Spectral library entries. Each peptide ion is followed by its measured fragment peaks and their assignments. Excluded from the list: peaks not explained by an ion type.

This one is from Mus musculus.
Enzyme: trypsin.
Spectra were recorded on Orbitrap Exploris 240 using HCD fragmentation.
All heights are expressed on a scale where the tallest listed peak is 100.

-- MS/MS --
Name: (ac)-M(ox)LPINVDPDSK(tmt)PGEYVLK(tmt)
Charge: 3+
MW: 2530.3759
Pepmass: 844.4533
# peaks
190.050 = 100.0 b_1
230.166 = 84.7 tag ion
376.269 = 56.4 y_1
739.941 = 48.1 y_9++
1034.589 = 45.5 y_7
325.181 = 37.8 int PIN
136.074 = 26.6 imm. Y
489.352 = 26.0 y_2
657.368 = 18.9 int PDSK(tmt)
751.480 = 17.5 y_4
539.274 = 14.8 int PINVD
903.994 = 14.5 y_12++ M+1
903.493 = 12.0 y_12++
303.132 = 11.8 b_2
424.248 = 11.5 int PINV
836.975 = 11.1 y_11-H2O++
162.056 = 9.2 a_1
696.927 = 7.6 y_8++ M+1
588.417 = 7.5 y_3
1010.045 = 7.3 y_14++
696.425 = 7.2 y_8++
953.023 = 6.3 y_13++
Certainty: near certain, 99%

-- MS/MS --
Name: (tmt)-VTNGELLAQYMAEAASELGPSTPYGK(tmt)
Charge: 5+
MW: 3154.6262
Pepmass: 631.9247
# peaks
693.402 = 100.0 y_4
730.381 = 87.3 b_5
843.464 = 78.9 b_6
433.291 = 51.1 y_2
596.351 = 49.0 y_3
956.544 = 19.2 b_7
136.074 = 18.7 imm. Y
347.205 = 17.3 y_4++
601.341 = 16.0 b_4
233.125 = 14.0 int PY-CO
1027.581 = 13.1 b_8
1155.636 = 12.9 b_9
230.167 = 10.7 tag ion
200.100 = 10.3 int AQ
702.388 = 8.8 a_5
201.084 = 7.7 int AE
376.270 = 7.6 y_1
544.321 = 7.3 b_3
430.280 = 6.9 b_2
155.079 = 6.7 int GP
815.470 = 5.3 a_6
272.120 = 5.1 int AEA
794.451 = 4.9 y_5
881.479 = 4.6 y_6
1035.552 = 4.5 y_8
826.438 = 4.3 b_6-NH3
313.182 = 4.0 int LAQ
261.119 = 3.7 int PY
217.079 = 3.7 int SE
978.531 = 3.7 y_7
343.156 = 3.6 int AEAA
518.278 = 3.5 y_8++
329.233 = 3.5 b_1
173.089 = 3.4 int AE-CO
199.068 = 3.2 int SE-H2O
366.142 = 3.2 int YMA
363.161 = 2.9 int AQY
332.123 = 2.9 int MAE
318.139 = 2.8 int PYG
295.107 = 2.7 int YM
185.126 = 2.7 int LA
1127.641 = 2.6 a_9
388.723 = 2.6 y_5-H2O++
Certainty: near certain, 99%

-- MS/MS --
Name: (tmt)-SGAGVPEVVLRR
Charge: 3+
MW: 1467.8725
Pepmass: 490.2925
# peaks
502.275 = 100.0 b_4
601.342 = 48.9 b_5
175.116 = 39.5 y_1
573.347 = 38.9 a_5
434.765 = 31.9 y_7++
851.496 = 26.1 y_7-NH3
868.521 = 20.2 y_7
227.099 = 20.0 int PE
445.254 = 18.6 b_3
321.719 = 17.6 y_5++
625.405 = 16.5 y_5-NH3
754.444 = 14.4 y_6-NH3
827.434 = 12.3 b_7
526.338 = 11.9 y_4-NH3
199.105 = 11.7 int PE-CO
694.413 = 11.0 int PEVVLR
642.431 = 8.4 y_5
326.166 = 8.3 int VPE
543.364 = 8.2 y_4
112.085 = 8.0 imm. R-NH3
474.280 = 7.8 a_4
230.166 = 7.3 tag ion
374.218 = 6.0 b_2
444.297 = 5.9 y_3
771.470 = 5.9 y_6
427.271 = 5.1 y_3-NH3
417.261 = 5.1 a_3
426.253 = 4.9 y_7-NH3++
576.837 = 4.1 y_11++
425.233 = 4.1 int VPEV
799.438 = 3.5 a_7
647.879 = 3.3 b_11++
317.197 = 3.0 b_1
272.186 = 3.0 y_4++
158.090 = 2.9 y_1-NH3
468.322 = 2.6 int VVLR
157.106 = 2.2 y_1-H2O
926.500 = 2.2 b_8
331.215 = 2.2 y_2
850.506 = 2.0 y_7-H2O
Certainty: near certain, 99%

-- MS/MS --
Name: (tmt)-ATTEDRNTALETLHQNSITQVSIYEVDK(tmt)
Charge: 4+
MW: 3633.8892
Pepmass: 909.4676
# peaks
110.070 = 100.0 imm. H
376.270 = 99.4 y_1
823.420 = 92.6 b_13++
766.877 = 74.0 b_12++
1082.575 = 70.2 y_7
882.462 = 68.8 y_5
230.167 = 67.0 tag ion
590.362 = 55.4 y_3
704.677 = 54.2 b_17+++
675.668 = 51.5 b_16+++
719.402 = 49.4 y_4
491.295 = 44.4 y_2
716.357 = 41.3 b_11++
891.946 = 35.8 b_14++
637.654 = 32.3 b_15+++
955.975 = 25.4 b_15++
594.968 = 25.2 b_14+++
814.412 = 24.4 b_13-H2O++
136.074 = 24.3 imm. Y
1012.997 = 23.8 b_16++
1181.639 = 20.9 y_8
995.544 = 20.5 y_6
818.737 = 18.7 b_20+++
747.359 = 17.5 b_5
632.339 = 16.5 b_4
757.870 = 13.6 b_12-H2O++
1410.745 = 12.5 y_10
776.057 = 12.3 b_19+++
1645.840 = 10.4 b_13
266.120 = 9.7 int HQ
1104.051 = 9.3 b_18-H2O++
301.203 = 9.3 b_1
Certainty: near certain, 99%